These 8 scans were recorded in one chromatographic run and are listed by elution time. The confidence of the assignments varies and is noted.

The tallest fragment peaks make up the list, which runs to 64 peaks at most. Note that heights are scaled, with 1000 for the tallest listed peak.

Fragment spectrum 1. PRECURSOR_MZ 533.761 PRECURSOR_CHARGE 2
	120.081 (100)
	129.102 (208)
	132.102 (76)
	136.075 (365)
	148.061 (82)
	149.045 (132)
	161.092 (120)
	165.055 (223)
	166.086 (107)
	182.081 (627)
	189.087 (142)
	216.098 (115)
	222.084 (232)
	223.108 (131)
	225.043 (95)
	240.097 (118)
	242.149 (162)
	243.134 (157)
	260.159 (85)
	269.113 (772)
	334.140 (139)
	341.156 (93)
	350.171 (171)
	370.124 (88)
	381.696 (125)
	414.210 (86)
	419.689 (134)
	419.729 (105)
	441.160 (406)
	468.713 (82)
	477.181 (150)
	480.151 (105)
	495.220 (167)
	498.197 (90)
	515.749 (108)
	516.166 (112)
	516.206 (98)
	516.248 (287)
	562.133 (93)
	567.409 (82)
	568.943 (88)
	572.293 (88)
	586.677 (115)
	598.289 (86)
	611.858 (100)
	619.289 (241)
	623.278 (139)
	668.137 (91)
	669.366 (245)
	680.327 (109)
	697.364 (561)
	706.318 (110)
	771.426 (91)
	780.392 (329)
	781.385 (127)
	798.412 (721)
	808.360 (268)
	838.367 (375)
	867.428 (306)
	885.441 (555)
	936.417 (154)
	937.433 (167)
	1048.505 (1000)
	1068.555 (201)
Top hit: QERPSVTSY [95%]
Molecular formula: C45H71N13O17; Theoretical neutral mass: 1065.5091 Da; Share of listed intensity explained: 38%; Bonds covered: 5 of 8; Protein: Anaphase-promoting complex subunit 7 (ANAPC7, Q9UJX3); Residues: 150-158; Neutral mass: 1065.507 Da
Fragment annotation: imm Y (136.075) | y_1 (182.081) | b_2-H2O (240.097) | y_2 (269.113) | b_3 (414.210) | b_5 (598.289) | a_6 (669.366) | b_6 (697.364) | b_7-H2O (780.392) | b_7-NH3 (781.385) | b_7 (798.412) | b_8-H2O (867.428) | b_8 (885.441)

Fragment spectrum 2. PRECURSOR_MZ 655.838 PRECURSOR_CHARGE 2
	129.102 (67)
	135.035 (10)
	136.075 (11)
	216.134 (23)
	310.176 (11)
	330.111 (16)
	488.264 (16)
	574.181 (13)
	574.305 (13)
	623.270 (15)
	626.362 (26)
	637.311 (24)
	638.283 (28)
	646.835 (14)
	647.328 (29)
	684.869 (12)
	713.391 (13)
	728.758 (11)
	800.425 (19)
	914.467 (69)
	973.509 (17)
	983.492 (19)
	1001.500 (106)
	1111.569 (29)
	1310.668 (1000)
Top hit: RLNLESSNSKY [99%]
Molecular formula: C55H91N17O20; Theoretical neutral mass: 1309.6626 Da; Share of listed intensity explained: 83%; Bonds covered: 5 of 10; Protein: Cell division cycle protein 27 homolog (CDC27, P30260); Residues: 214-224; Neutral mass: 1309.661 Da
Fragment annotation: imm Y (136.075) | y_2 (310.176) | b_5 (626.362) | precursor-H2O^2 (646.835) | precursor-NH3^2 (647.328) | b_6 (713.391) | b_7 (800.425) | b_8 (914.467) | a_9 (973.509) | b_9-H2O (983.492) | b_9 (1001.500) | precursor (1310.668)

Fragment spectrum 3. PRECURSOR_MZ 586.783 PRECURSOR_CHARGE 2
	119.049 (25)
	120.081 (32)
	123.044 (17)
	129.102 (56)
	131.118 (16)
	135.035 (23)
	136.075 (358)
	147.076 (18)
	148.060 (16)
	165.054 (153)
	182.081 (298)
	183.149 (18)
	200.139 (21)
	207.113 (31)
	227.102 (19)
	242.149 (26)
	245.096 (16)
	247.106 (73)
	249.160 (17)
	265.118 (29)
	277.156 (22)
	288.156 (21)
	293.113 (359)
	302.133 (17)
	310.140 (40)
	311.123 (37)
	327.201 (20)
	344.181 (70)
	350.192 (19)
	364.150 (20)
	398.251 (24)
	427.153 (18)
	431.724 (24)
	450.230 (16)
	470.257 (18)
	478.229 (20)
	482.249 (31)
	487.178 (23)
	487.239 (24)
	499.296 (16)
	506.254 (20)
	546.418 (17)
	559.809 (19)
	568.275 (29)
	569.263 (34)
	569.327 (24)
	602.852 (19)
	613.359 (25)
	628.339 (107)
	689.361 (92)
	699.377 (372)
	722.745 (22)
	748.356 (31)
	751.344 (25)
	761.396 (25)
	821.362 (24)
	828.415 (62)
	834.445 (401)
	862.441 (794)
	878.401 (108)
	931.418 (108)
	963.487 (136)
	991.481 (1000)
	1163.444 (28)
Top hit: IQRTEAYEY [99%]
Molecular formula: C52H77N13O18; Theoretical neutral mass: 1171.5510 Da; Share of listed intensity explained: 74%; Bonds covered: 7 of 8; Protein: Protein transport protein Sec16A (SEC16A, O15027); Residues: 1780-1788; Neutral mass: 1171.551 Da
Fragment annotation: imm Y (136.075) | y_1 (182.081) | b_2 (242.149) | y_2-H2O (293.113) | TEA internal (302.133) | y_2 (311.123) | b_6^2 (350.192) | EAY internal (364.150) | b_3 (398.251) | b_7^2 (431.724) | b_8-H2O^2 (487.239) | b_4 (499.296) | b_5 (628.339) | b_6 (699.377) | a_7 (834.445) | b_7 (862.441) | y_7 (931.418) | a_8 (963.487) | b_8 (991.481)

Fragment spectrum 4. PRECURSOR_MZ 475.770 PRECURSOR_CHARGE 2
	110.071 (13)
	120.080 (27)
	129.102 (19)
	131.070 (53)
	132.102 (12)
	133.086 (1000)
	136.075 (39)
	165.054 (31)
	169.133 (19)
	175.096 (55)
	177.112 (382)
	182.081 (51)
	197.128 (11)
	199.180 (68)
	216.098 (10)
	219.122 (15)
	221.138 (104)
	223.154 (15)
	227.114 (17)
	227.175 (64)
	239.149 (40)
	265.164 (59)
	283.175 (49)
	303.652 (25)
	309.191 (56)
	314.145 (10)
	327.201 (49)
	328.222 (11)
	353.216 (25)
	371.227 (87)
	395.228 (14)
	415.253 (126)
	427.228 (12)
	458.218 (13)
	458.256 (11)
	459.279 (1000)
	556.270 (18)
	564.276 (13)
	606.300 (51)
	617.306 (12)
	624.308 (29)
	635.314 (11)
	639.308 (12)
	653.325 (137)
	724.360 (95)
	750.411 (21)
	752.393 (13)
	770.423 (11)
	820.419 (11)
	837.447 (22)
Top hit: ILAPELSHA [90%]
Molecular formula: C43H71N11O13; Theoretical neutral mass: 949.5233 Da; Share of listed intensity explained: 12%; Bonds covered: 7 of 8; Protein: Epithelial sodium channel subunit beta (SCNN1B, P51168); Residues: 126-134; Neutral mass: 949.525 Da
Fragment annotation: imm H (110.071) | a_2 (199.180) | y_2 (227.114) | b_2 (227.175) | y_3 (314.145) | y_4 (427.228) | y_5 (556.270) | y_6-H2O (635.314) | y_6 (653.325) | y_7 (724.360) | y_8 (837.447)

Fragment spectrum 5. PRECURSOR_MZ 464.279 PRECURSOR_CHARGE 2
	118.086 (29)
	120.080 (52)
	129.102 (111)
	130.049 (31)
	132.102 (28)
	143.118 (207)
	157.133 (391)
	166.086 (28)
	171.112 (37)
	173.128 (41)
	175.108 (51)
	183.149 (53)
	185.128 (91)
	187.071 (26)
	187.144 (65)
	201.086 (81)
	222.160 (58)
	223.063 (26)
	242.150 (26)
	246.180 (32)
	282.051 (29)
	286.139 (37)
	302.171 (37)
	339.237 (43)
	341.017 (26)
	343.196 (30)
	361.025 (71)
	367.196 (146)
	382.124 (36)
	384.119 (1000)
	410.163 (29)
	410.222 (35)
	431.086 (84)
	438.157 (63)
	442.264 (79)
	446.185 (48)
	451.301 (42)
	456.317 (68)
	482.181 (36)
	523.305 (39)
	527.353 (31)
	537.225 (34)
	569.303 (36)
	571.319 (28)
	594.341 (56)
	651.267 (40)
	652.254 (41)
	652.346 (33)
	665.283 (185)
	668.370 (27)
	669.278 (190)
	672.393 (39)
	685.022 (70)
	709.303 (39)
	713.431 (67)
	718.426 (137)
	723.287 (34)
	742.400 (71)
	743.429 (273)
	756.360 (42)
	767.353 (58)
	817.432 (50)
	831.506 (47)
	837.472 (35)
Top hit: ALASEPLKV [95%]
Molecular formula: C42H74N10O13; Theoretical neutral mass: 926.5437 Da; Share of listed intensity explained: 19%; Bonds covered: 6 of 8; Protein: Oxidation resistance protein 1 (OXR1, Q8N573); Residues: 777-785; Neutral mass: 926.543 Da
Fragment annotation: y_1 (118.086) | a_2 (157.133) | b_2 (185.128) | y_2 (246.180) | b_4 (343.196) | y_4 (456.317) | y_6 (672.393) | y_7 (743.429)

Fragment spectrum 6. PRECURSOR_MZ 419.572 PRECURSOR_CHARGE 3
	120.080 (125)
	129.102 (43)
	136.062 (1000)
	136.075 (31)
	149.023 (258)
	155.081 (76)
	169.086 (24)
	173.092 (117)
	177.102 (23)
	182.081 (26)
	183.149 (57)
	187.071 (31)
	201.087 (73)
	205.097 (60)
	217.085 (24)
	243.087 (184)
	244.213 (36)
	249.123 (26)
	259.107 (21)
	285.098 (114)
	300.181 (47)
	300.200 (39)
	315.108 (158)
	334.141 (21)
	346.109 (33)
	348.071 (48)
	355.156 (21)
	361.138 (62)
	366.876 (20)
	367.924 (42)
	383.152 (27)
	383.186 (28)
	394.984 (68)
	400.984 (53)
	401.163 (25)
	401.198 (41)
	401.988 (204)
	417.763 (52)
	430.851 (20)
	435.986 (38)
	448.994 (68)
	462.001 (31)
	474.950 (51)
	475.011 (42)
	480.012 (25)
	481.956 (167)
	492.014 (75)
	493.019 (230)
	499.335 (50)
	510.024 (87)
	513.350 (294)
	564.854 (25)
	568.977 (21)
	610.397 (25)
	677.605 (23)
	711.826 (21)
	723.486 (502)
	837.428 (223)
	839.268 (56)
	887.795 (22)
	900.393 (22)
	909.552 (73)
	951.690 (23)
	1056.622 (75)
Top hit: AEFGEPLPKRL [90%]
Molecular formula: C58H93N15O16; Theoretical neutral mass: 1255.6925 Da; Share of listed intensity explained: 24%; Bonds covered: 4 of 10; Protein: Zinc finger protein 217 (ZNF217, O75362); Residues: 910-920; Neutral mass: 1255.694 Da
Fragment annotation: imm F (120.080) | a_2 (173.092) | b_2 (201.087) | EFG internal (334.141) | y_7-H2O^2 (417.763) | y_4 (513.350) | y_6 (723.486) | y_8 (909.552) | y_9 (1056.622)

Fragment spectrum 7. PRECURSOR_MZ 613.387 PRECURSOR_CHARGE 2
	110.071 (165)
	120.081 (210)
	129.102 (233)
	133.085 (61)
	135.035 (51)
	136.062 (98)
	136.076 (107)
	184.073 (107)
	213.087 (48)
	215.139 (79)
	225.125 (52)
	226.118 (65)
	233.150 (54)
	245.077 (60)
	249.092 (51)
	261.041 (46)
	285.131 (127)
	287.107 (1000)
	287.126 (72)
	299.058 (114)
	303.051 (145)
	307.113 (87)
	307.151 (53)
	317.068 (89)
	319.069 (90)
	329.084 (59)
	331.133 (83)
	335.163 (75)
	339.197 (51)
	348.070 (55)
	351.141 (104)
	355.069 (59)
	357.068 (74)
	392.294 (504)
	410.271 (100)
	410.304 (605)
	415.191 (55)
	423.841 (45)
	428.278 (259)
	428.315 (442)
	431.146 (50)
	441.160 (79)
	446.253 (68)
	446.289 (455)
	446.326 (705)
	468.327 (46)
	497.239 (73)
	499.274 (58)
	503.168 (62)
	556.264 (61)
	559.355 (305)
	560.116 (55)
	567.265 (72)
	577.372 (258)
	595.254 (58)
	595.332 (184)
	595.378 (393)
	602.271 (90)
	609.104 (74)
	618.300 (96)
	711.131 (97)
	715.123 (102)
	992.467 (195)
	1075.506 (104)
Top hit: none found
Neutral mass: 1224.759 Da

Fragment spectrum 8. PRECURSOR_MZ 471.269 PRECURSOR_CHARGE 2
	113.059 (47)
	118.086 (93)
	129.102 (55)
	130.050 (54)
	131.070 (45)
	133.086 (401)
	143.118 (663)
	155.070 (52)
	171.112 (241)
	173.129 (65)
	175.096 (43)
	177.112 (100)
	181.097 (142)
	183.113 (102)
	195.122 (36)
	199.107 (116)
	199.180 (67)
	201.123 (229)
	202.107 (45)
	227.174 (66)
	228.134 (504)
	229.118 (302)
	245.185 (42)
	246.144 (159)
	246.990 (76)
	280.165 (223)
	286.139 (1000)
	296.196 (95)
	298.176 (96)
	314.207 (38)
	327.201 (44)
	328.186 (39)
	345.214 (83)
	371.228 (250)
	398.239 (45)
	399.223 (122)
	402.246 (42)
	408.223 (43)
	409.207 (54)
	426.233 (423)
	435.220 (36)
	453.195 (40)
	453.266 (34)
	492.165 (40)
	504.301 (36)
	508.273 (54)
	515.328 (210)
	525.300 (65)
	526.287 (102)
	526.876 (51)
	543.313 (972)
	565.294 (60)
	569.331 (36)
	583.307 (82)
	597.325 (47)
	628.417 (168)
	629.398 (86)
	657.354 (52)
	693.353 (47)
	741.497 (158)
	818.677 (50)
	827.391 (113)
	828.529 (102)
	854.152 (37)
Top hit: GLDIPTVQV [95%]
Molecular formula: C42H72N10O14; Theoretical neutral mass: 940.5229 Da; Share of listed intensity explained: 68%; Bonds covered: 6 of 8; Protein: Probable ATP-dependent RNA helicase DDX49 (DDX49, Q9Y6V7); Residues: 311-319; Neutral mass: 940.523 Da
Fragment annotation: y_1 (118.086) | a_2 (143.118) | b_2 (171.112) | TV-CO internal (173.129) | PT-H2O internal (181.097) | TV-H2O internal (183.113) | PT internal (199.107) | TV internal (201.123) | y_2-H2O (228.134) | y_2-NH3 (229.118) | y_2 (246.144) | PTV-H2O internal (280.165) | b_3 (286.139) | PTV internal (298.176) | y_3-H2O (327.201) | y_3-NH3 (328.186) | y_3 (345.214) | a_4 (371.228) | b_4 (399.223) | PTVQ internal (426.233) | y_5-H2O (525.300) | y_5-NH3 (526.287) | y_5 (543.313) | a_6 (569.331) | b_6 (597.325)

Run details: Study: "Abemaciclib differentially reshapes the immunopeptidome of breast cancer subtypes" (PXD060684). Species: Homo sapiens. The study examines how the CDK4/6 inhibitor abemaciclib remodels the MHC class I immunopeptidome of breast cancer cells. This dataset covers HR+ CAMA-1 cells treated with abemaciclib or DMSO vehicle, with MHC-I associated peptides analysed by label-free LC-MS/MS. Peptides analyzed as is, no protease digest. The instrument was LTQ FT.